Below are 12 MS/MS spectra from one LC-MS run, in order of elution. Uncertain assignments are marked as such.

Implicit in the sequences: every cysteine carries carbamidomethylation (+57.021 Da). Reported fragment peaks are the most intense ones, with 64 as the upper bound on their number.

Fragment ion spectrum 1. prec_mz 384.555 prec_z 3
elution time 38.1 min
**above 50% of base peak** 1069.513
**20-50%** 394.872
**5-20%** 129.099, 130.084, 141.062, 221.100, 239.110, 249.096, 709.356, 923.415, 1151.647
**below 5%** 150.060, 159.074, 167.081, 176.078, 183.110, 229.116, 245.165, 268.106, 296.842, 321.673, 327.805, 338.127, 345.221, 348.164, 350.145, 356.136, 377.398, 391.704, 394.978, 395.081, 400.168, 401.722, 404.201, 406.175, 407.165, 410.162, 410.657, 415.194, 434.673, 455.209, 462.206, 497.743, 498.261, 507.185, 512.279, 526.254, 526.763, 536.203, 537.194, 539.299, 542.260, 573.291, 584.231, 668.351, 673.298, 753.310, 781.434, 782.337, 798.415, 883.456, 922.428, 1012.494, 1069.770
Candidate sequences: {"KLELEGHAVR": "high, 90%"}
Backbone bonds with an ion: 5 of 9 | Observed mass: 1150.643 Da
Interpreted peaks:
345.221	y3
512.279	y9²⁺
539.299	y5
668.351	y6
781.434	y7
1151.647	precursor

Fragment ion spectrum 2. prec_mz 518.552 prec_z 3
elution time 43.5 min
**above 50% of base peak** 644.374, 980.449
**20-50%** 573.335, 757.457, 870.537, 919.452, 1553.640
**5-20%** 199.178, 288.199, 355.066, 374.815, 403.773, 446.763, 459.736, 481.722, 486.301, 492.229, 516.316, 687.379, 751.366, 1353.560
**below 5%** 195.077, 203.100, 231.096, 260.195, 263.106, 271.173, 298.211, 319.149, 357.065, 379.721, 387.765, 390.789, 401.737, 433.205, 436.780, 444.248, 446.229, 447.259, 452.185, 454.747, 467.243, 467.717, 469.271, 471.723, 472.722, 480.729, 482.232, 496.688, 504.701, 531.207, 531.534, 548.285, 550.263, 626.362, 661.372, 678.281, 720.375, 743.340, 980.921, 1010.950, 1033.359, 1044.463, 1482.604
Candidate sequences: {"AEDGHFFEETDEK": "high, 90%"}
Backbone bonds with an ion: 4 of 12 | Observed mass: 1552.634 Da
Interpreted peaks:
492.229	y4
1044.463	y8
1353.560	y11
1482.604	y12
1553.640	precursor

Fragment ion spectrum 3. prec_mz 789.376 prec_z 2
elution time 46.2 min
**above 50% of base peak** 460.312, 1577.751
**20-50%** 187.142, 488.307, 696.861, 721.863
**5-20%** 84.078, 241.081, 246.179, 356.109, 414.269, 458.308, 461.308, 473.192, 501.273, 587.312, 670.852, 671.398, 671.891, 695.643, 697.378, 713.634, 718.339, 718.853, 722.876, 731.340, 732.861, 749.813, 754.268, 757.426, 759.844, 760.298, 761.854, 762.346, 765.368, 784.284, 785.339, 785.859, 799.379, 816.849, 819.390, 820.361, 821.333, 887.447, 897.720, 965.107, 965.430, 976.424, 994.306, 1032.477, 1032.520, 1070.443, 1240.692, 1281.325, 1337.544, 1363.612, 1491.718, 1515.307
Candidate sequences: {"TIMETDSNVPESVR": "low, 60%"}
Observed mass: 1576.737 Da
Interpreted peaks:
187.142	a2
587.312	y5
887.447	y8
1363.612	y12
1577.751	precursor

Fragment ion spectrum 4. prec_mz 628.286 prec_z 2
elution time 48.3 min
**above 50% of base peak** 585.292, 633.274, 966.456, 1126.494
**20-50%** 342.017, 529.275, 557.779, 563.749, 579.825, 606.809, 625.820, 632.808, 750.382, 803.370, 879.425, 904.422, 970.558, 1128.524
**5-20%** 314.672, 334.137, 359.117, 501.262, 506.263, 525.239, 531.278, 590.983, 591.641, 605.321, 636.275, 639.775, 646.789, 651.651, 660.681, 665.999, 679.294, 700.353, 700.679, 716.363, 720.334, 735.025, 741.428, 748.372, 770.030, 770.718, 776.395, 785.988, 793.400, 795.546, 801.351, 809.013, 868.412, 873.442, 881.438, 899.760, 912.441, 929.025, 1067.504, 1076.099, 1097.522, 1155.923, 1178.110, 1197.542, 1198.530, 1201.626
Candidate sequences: {"STYTGIPDMDR": "high, 90%"}
Backbone bonds with an ion: 3 of 10 | Observed mass: 1254.557 Da
Interpreted peaks:
334.137	b3-H2O
525.239	y9-H2O²⁺
633.274	y5
803.370	y7
904.422	y8

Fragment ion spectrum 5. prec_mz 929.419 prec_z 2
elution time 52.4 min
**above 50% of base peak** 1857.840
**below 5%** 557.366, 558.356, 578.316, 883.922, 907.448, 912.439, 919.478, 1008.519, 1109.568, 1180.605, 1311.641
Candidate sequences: {"ASDGSEMATTQFESIGAR": "high, 90%"}
Backbone bonds with an ion: 4 of 17 | Observed mass: 1856.823 Da
Interpreted peaks:
1008.519	y9
1109.568	y10
1180.605	y11
1311.641	y12
1857.840	precursor

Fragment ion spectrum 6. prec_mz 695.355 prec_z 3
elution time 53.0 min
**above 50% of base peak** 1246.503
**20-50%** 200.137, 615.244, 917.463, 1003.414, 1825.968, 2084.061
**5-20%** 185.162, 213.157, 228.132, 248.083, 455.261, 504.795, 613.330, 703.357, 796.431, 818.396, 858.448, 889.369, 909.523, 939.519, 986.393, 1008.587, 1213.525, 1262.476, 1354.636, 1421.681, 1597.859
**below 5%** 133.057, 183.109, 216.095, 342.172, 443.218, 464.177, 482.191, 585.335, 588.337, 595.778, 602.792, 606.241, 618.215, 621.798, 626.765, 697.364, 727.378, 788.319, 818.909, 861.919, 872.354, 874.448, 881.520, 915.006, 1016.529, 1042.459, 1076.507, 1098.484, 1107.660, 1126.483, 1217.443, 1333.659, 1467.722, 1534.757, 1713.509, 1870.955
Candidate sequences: {"VNSITVHPVGNFSTNDIGGR": "low, 60%"}
Observed mass: 2083.043 Da
Interpreted peaks:
727.378	b14²⁺
1333.659	y13
1870.955	y18
2084.061	precursor

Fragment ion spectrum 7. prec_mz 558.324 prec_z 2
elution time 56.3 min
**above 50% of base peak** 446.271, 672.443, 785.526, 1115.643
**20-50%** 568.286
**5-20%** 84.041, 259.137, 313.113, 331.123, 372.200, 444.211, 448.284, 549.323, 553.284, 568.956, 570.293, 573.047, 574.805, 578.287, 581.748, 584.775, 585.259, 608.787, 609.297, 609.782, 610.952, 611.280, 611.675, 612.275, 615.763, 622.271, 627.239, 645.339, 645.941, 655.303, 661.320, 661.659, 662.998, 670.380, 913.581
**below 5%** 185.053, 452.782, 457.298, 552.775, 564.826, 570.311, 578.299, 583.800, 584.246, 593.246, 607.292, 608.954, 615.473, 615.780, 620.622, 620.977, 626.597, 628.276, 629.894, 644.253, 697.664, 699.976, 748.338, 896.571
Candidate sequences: {"DSQILLGITR": "high, 90%"}
Backbone bonds with an ion: 4 of 9 | Observed mass: 1114.633 Da
Interpreted peaks:
185.053	b2-H2O
259.137	y2-NH3
313.113	b3-H2O
331.123	b3
444.211	b4
446.271	y4
448.284	y8-H2O²⁺
457.298	y8²⁺
549.323	precursor-H2O²⁺
670.380	b6
672.443	y6
785.526	y7
896.571	y8-NH3
913.581	y8
1115.643	precursor

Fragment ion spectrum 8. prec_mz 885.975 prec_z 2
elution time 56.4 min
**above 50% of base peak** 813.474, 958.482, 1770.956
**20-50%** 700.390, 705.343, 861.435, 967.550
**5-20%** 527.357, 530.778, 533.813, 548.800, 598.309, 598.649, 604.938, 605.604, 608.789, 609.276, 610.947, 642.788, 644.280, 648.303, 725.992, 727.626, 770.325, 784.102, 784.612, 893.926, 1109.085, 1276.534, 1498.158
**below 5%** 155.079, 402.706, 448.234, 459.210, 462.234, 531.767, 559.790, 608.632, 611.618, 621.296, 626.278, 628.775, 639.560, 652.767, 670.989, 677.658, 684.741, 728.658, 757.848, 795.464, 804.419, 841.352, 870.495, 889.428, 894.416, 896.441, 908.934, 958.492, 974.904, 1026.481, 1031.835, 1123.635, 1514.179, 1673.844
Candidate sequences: {"KLTIEDIPGVGEATAEK": "high, 90%"}
Backbone bonds with an ion: 6 of 16 | Observed mass: 1769.935 Da
Interpreted peaks:
402.706	y8²⁺
459.210	int(TIED)
533.813	b10²⁺
700.390	b6
705.343	y7
795.464	b7-H2O
804.419	y8
813.474	b7
861.435	y9
958.482	y10
967.550	b9
1123.635	b11
1770.956	precursor

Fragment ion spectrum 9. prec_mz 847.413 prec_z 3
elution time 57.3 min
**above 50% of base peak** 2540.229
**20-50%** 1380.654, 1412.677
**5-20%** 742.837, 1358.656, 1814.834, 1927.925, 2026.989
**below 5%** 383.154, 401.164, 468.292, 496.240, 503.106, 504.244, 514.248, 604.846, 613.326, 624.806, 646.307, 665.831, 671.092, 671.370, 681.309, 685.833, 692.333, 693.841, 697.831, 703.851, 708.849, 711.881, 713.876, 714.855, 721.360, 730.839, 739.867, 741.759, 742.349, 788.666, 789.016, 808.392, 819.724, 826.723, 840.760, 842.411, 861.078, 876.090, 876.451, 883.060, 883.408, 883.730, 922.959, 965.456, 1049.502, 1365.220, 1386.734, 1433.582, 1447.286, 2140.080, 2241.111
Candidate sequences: {"DSPTIVLYESDEEKNVASSELSK": "high, 90%"}
Backbone bonds with an ion: 6 of 22 | Observed mass: 2539.217 Da
Interpreted peaks:
383.154	b4-H2O
401.164	b4
496.240	b5-H2O
514.248	b5
613.326	b6
721.360	y7
1814.834	y16
1927.925	y17
2026.989	y18
2140.080	y19
2241.111	y20
2540.229	precursor

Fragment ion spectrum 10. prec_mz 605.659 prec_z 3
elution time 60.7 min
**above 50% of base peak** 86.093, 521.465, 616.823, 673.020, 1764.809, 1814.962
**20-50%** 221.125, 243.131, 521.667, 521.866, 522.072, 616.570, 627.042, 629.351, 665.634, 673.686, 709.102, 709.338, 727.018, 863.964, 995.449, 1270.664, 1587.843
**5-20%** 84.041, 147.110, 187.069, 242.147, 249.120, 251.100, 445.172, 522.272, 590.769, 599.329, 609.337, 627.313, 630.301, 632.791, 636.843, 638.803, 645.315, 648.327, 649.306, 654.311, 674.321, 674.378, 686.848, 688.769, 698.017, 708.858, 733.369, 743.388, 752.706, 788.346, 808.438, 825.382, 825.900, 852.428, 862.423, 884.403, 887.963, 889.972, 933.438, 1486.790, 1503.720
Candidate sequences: {"NITIAGSVDAAEIHYLK": "low, 60%"}
Observed mass: 1813.955 Da
Interpreted peaks:
1486.790	y14
1587.843	y15
1814.962	precursor

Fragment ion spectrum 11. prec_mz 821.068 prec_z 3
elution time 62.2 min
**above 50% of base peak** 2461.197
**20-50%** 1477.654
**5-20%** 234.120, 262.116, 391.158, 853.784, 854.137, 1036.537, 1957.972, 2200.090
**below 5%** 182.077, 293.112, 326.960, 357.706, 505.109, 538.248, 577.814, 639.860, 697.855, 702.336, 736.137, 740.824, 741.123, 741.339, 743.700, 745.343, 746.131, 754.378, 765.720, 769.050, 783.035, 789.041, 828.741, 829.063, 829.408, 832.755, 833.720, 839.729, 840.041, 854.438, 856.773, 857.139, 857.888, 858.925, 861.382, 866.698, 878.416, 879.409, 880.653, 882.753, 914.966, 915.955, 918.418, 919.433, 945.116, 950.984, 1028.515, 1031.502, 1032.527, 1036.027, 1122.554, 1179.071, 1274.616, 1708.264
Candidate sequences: {"NFEIEIVENSGHPVYLDQTEK": "low, 60%"}
Observed mass: 2460.182 Da
Interpreted peaks:
234.120	a2
262.116	b2
391.158	b3
878.416	y7-H2O
879.409	y7-NH3
914.966	y16²⁺
1036.027	y18²⁺
1036.537	y18²⁺ isotope
1957.972	y17
2200.090	y19
2461.197	precursor

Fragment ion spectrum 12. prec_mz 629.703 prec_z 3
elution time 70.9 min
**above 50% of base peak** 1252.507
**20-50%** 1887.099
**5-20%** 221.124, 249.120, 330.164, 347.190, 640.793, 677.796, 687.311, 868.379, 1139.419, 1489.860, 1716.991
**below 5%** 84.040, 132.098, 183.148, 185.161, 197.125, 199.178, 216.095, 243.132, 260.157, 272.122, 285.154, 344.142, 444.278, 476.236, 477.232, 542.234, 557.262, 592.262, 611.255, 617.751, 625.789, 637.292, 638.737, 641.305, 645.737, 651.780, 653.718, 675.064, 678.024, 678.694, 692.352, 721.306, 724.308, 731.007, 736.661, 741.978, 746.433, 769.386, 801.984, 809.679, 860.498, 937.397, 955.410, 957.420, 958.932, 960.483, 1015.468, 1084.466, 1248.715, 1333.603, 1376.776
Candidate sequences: {"AVNILQSISFIEKPTVK": "high, 90%"}
Backbone bonds with an ion: 6 of 16 | Observed mass: 1886.087 Da
Interpreted peaks:
285.154	b3
444.278	y4
801.984	y14²⁺
1248.715	y11
1376.776	y12
1489.860	y13
1716.991	y15
1887.099	precursor

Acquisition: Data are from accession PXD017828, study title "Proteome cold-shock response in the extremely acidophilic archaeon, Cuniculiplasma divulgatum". The biological source of the sample is Cuniculiplasma divulgatum. Cells bead-beaten in ammonium bicarbonate with protease inhibitors; RapiGest denaturation, DTT/iodoacetamide, overnight trypsin digestion; glycophosphorylase B standard spiked; nanoACQUITY UPLC with SYNAPT G2-Si label-free quantification. Sample conditions: strain: S5 (JCM 30642T); material: cells; medium: modified DSMZ medium 88. The protein sample was treated with trypsin for digestion.